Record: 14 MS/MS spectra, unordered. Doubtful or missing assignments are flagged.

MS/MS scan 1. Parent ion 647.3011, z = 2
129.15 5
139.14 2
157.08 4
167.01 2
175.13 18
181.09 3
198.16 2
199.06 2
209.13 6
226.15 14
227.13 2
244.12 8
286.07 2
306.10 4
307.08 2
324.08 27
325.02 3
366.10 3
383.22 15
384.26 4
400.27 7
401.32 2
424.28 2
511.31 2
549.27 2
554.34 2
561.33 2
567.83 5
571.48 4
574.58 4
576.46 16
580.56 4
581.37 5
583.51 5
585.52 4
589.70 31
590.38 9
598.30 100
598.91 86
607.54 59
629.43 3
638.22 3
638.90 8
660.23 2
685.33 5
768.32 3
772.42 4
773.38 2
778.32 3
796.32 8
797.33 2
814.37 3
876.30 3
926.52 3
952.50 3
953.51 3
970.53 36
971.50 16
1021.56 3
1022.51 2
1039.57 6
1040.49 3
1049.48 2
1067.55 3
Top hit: QPTPSSTPS(ph)RR, probability 30%; else QPTPSS(ph)TPSRR, probability 30%; else QPTPSST(ph)PSRR, probability 25%; else QPTPS(ph)STPSRR, probability 5%
Explained peaks (top candidate):
mz,ion
157.08,y1-H2O
175.13,y1
198.16,a2
209.13,b2-NH3
226.15,b2
383.22,y6-H2O 2+
400.27,y3-H3PO4
401.32,y3-H3PO4 M+1
424.28,b4
581.37,b6-NH3
685.33,y6-H3PO4
772.42,y7-H3PO4
773.38,y7-H3PO4 M+1
778.32,b8-H2O
796.32,b8
797.33,b8 M+1
970.53,y9-H3PO4
971.50,y9-H3PO4 M+1
1021.56,b10-H3PO4
1022.51,b10-H3PO4 M+1
1067.55,y10-H3PO4

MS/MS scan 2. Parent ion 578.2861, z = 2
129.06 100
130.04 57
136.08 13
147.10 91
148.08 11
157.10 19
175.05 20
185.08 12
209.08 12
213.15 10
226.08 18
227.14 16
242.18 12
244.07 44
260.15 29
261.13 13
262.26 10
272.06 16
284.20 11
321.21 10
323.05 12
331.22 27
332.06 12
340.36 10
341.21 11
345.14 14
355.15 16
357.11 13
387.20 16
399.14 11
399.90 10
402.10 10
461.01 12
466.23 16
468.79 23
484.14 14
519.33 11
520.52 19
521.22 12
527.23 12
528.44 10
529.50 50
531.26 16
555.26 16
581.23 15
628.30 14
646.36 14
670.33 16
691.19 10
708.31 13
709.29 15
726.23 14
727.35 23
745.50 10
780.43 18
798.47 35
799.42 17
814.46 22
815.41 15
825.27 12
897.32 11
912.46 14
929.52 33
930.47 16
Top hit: KDS(ph)VDTVAIK, probability 99%
Molecular formula: C46H83N12O20P
Explained intensity: 54%
Explained peaks:
mz,ion
129.06,y1-H2O
147.10,y1
226.08,b2-H2O
242.18,y2-H2O
244.07,b2
260.15,y2
331.22,y3
527.23,b5-H3PO4
529.50,parent-H3PO4 2+
531.26,y5
628.30,b6-H3PO4 or y6-H2O
646.36,y6
708.31,b6-H2O
709.29,b6-NH3
726.23,b6
727.35,b7-H3PO4
745.50,y7
798.47,b8-H3PO4
799.42,b8-H3PO4 M+1
814.46,y8-H3PO4
815.41,y8-H3PO4 M+1
825.27,b7
912.46,y8
929.52,y9-H3PO4
930.47,y9-H3PO4 M+1

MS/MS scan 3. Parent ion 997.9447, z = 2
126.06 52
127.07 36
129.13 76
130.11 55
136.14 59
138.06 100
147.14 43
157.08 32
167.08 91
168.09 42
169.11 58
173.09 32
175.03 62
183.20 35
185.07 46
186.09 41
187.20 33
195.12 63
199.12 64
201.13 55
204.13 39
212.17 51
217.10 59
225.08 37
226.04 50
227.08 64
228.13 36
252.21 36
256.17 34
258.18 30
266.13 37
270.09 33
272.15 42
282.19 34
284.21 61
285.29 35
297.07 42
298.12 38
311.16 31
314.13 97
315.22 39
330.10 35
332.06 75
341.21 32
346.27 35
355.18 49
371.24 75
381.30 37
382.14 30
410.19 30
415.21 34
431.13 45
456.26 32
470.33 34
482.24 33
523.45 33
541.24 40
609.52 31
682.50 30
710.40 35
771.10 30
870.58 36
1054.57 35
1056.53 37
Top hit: DSEVLS(ph)PMADESLAVSHK, probability 99%
Molecular formula: C80H132N21O34PS
Explained intensity: 26%
Explained peaks:
mz,ion
129.13,y1-H2O
147.14,y1
175.03,a2
185.07,b2-H2O
284.21,y2
314.13,b3-H2O
332.06,b3
371.24,y3
431.13,b4
470.33,y4
541.24,y5
710.40,b7-H3PO4
870.58,y8
1056.53,y10

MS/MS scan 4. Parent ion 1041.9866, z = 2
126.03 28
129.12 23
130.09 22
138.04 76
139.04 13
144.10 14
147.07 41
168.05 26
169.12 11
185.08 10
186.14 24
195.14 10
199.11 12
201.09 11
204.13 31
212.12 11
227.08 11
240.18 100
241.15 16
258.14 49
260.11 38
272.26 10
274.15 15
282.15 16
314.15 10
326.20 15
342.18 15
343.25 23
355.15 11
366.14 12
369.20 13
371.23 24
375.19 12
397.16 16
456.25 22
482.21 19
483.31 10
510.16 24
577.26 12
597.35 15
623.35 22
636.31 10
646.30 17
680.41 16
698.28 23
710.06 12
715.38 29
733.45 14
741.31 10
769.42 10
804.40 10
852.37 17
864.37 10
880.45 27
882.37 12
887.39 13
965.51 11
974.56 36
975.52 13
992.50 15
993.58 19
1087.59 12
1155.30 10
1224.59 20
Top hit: GSIILDSGHLSTASS(ph)SDDLK, probability 45%; else GSIILDSGHLSTAS(ph)SSDDLK, probability 25%; else GSIILDSGHLS(ph)TASSSDDLK, probability 10%; else GSIILDSGHLST(ph)ASSSDDLK, probability 10%
Explained peaks (top candidate):
mz,ion
129.12,y1-H2O
147.07,y1
240.18,b3-H2O
258.14,b3
260.11,y2
343.25,a4
371.23,b4
375.19,y3
456.25,a5
577.26,y5
646.30,y6-H3PO4
715.38,a8
804.40,y8-H3PO4
852.37,a9
880.45,b9
965.51,a10
992.50,y10-H3PO4
993.58,b10

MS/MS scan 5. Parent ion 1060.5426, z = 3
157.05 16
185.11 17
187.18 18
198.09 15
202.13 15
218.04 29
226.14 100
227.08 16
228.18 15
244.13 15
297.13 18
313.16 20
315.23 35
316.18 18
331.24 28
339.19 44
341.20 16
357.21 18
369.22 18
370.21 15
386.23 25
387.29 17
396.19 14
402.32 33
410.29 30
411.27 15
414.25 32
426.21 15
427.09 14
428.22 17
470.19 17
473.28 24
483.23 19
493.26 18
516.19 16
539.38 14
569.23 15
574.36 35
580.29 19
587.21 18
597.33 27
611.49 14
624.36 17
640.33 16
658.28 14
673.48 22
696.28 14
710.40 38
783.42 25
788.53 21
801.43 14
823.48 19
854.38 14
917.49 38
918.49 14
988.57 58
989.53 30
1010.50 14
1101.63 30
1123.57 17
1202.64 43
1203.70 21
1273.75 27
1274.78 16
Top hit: LSNVSSSGSINLLES(ph)PQLATLAEDVTAALAK, probability 85%
Molecular formula: C133H228N35O52P
Explained intensity: 44%
Explained peaks:
mz,ion
218.04,y2
297.13,b3-H2O
315.23,b3
331.24,y3
386.23,a4
396.19,b4-H2O
402.32,y4
410.29,b9 2+
414.25,b4
473.28,y5
483.23,b5-H2O
574.36,y6
658.28,b7-NH3
673.48,y7
788.53,y8
801.43,b9-H2O
917.49,y9
918.49,y9 M+1
988.57,y10
1101.63,y11
1202.64,y12
1203.70,y12 M+1
1273.75,y13
1274.78,y13 M+1

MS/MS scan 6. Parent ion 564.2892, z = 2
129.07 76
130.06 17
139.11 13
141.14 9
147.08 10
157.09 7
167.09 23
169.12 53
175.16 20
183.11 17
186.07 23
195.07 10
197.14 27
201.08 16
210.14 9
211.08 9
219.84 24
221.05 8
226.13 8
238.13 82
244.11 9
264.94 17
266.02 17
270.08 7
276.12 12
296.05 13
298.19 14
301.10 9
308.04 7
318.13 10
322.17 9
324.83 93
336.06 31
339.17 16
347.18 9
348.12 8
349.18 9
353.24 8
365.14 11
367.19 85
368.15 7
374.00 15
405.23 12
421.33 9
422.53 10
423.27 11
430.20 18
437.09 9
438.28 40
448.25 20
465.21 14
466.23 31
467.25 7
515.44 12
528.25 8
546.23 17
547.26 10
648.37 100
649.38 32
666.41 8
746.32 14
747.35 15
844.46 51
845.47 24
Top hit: GKPVPIHGS(ph)R, probability 99%
Molecular formula: C46H79N16O15P
Explained intensity: 33%
Explained peaks:
mz,ion
157.09,y1-H2O
169.12,b2-NH3
175.16,y1
186.07,b2
244.11,y2-H3PO4
301.10,y3-H3PO4
324.83,y6-H3PO4 2+
438.28,y4-H3PO4
515.44,parent-H3PO4 2+
648.37,y6-H3PO4
746.32,y6
747.35,y7-H3PO4
844.46,y8-H3PO4

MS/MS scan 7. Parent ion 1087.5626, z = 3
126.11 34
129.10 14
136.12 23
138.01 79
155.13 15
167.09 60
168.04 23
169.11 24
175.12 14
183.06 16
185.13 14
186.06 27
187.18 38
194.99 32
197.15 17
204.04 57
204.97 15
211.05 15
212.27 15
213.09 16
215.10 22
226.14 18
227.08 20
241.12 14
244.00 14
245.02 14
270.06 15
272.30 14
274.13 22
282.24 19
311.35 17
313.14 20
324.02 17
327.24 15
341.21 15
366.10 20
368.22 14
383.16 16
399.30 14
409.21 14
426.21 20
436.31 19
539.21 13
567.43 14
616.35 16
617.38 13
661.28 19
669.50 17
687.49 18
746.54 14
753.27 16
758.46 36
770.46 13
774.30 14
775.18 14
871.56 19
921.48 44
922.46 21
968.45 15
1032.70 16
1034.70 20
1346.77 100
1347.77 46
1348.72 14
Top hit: not identified

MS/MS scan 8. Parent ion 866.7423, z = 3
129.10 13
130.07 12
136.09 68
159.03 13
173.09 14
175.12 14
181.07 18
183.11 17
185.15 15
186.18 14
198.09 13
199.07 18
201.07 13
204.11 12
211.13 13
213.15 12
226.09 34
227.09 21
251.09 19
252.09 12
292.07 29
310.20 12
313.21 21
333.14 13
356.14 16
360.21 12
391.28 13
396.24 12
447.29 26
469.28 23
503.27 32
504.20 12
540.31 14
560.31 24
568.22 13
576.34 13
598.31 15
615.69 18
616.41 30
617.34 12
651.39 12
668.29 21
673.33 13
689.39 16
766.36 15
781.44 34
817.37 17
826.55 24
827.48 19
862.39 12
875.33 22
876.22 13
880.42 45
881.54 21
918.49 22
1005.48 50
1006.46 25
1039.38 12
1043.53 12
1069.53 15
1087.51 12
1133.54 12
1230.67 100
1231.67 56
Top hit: SAAT(ph)PEELVYQVPQSTQELSGAGR, probability 85%; else S(ph)AATPEELVYQVPQSTQELSGAGR, probability 15%
Molecular formula: C107H173N30O43P
Explained intensity: 51%
Explained peaks (top candidate):
mz,ion
136.09,Imm-Y
159.03,b2
175.12,y1
313.21,b4-H3PO4
360.21,y4
447.29,y5
503.27,y10 2+
560.31,y6
615.69,y12 2+
668.29,b7-H3PO4
689.39,y7
766.36,b7
781.44,b8-H3PO4
817.37,y8
880.42,b9-H3PO4
881.54,b9-H3PO4 M+1
918.49,y9
1005.48,y10
1006.46,y10 M+1
1043.53,b10-H3PO4
1133.54,y11
1230.67,y12
1231.67,y12 M+1

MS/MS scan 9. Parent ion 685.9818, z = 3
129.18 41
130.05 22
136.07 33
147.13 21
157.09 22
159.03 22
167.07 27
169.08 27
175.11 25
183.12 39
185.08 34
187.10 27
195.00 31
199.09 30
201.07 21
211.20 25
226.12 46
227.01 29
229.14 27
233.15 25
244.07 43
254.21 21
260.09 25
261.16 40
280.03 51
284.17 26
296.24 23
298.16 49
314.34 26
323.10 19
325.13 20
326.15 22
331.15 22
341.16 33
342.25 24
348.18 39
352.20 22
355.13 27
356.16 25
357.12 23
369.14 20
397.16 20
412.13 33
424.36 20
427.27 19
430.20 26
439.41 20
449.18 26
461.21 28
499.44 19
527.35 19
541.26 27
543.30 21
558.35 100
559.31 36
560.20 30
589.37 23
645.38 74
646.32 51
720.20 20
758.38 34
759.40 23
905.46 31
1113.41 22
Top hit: none found

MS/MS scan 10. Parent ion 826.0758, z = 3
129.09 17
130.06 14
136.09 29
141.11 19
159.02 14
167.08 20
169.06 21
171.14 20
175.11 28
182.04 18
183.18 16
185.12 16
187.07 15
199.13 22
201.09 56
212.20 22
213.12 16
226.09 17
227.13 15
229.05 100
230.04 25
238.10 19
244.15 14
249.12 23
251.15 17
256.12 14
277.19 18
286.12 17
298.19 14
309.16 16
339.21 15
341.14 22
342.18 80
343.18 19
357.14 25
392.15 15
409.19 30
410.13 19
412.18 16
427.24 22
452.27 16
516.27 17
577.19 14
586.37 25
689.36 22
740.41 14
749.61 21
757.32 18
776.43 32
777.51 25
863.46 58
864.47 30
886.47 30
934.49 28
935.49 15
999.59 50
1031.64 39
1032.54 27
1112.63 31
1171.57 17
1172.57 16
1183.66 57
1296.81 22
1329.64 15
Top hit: no peptide assigned

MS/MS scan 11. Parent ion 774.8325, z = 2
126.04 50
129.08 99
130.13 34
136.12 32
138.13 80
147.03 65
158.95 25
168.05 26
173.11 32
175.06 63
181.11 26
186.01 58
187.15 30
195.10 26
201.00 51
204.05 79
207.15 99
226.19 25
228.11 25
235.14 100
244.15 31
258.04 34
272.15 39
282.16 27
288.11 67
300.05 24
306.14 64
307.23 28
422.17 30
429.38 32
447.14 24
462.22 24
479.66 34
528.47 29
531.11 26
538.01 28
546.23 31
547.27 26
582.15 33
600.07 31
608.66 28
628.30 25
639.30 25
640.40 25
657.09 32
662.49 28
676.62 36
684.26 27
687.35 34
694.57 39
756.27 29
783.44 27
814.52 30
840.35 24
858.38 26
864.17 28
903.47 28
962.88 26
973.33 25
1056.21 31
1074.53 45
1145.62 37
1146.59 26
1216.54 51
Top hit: SFAATDS(ph)KDEELR, probability 95%
Molecular formula: C61H98N17O28P
Explained intensity: 29%
Explained peaks:
mz,ion
175.06,y1
207.15,a2
235.14,b2
288.11,y2
306.14,b3
538.01,y9-H3PO4 2+
546.23,y4
582.15,b11-H3PO4 2+
858.38,y7-H3PO4
973.33,y8-H3PO4
1074.53,y9-H3PO4
1145.62,y10-H3PO4
1146.59,y10-H3PO4 M+1
1216.54,y11-H3PO4

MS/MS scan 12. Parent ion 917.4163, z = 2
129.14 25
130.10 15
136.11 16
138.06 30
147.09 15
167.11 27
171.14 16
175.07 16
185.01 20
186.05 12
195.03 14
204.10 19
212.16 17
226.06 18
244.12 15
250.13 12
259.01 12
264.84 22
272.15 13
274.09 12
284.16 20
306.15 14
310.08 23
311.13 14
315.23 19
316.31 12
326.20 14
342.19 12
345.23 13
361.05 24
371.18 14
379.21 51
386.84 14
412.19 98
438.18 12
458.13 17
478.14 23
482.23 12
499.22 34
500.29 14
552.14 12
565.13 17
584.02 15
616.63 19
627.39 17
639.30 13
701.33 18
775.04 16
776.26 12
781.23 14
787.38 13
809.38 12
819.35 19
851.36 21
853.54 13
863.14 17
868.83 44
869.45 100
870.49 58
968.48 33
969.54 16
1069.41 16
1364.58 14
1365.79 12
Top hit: SSQPS(ph)PTTVPASDSPPAK, probability 90%
Molecular formula: C74H121N20O32P
Explained intensity: 40%
Explained peaks:
mz,ion
129.14,y1-H2O
147.09,y1 or a2
175.07,b2
315.23,y3
412.19,y4
482.23,y5-NH3
499.22,y5
500.29,y5 M+1
701.33,y7
851.36,y9-H2O
868.83,parent-H3PO4 2+
869.45,y9
870.49,y9 M+1
968.48,y10
969.54,y10 M+1
1069.41,y11

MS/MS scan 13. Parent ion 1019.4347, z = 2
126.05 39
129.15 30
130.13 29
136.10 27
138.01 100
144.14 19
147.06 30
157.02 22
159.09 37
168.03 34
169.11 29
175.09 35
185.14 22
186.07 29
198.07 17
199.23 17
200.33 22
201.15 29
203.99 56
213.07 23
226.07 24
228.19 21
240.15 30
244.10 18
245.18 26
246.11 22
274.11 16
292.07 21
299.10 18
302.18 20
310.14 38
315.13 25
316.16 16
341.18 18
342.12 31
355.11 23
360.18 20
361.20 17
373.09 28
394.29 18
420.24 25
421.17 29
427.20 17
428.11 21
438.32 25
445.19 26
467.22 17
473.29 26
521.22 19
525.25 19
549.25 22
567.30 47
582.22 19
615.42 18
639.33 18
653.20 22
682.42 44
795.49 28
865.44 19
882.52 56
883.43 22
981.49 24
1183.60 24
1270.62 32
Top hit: TGSNIS(ph)GASSDVSLDEQYK, probability 95%
Molecular formula: C80H129N22O38P
Explained intensity: 40%
Explained peaks:
mz,ion
129.15,y1-H2O
136.10,Imm-Y
147.06,y1
159.09,b2
228.19,b3-H2O
310.14,y2
342.12,b4-H2O
360.18,b4
420.24,y3-H2O
421.17,y3-NH3
438.32,y3
445.19,a5
473.29,b5
549.25,y4-H2O or y9 2+
567.30,y4
682.42,y5
795.49,y6
865.44,y7-NH3
882.52,y7
883.43,y7 M+1
981.49,y8
1183.60,y10
1270.62,y11

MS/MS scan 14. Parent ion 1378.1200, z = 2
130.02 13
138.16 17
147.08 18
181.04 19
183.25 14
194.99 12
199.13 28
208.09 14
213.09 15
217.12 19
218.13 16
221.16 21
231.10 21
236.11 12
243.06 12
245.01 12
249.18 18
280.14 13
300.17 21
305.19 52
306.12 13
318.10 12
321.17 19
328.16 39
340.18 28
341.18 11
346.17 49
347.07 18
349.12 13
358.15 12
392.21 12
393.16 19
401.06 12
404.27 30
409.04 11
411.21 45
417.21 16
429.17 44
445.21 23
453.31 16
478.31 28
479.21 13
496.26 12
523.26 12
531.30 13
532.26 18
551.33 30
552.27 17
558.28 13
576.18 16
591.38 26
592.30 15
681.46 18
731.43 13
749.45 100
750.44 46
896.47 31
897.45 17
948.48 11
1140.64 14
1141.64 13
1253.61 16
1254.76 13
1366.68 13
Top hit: ESETFSDSS(ph)PIEIIDEFPTFVSAK, probability 70%; else ESETFSDS(ph)SPIEIIDEFPTFVSAK, probability 20%; else ESETFS(ph)DSSPIEIIDEFPTFVSAK, probability 5%
Explained peaks (top candidate):
mz,ion
147.08,y1
199.13,b2-H2O
217.12,b2
218.13,y2
305.19,y3
318.10,a3
328.16,b3-H2O
346.17,b3
404.27,y4
429.17,b4-H2O
551.33,y5
576.18,b5-H2O
731.43,y7-H2O
749.45,y7
750.44,y7 M+1
896.47,y8
897.45,y8 M+1
1140.64,y10
1253.61,y11
1254.76,y11 M+1
1366.68,y12

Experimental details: The sample derives from Mus musculus. Instrument used: Orbitrap Fusion Lumos. Fragment masses are of low resolution, good to about 0.5 m/z.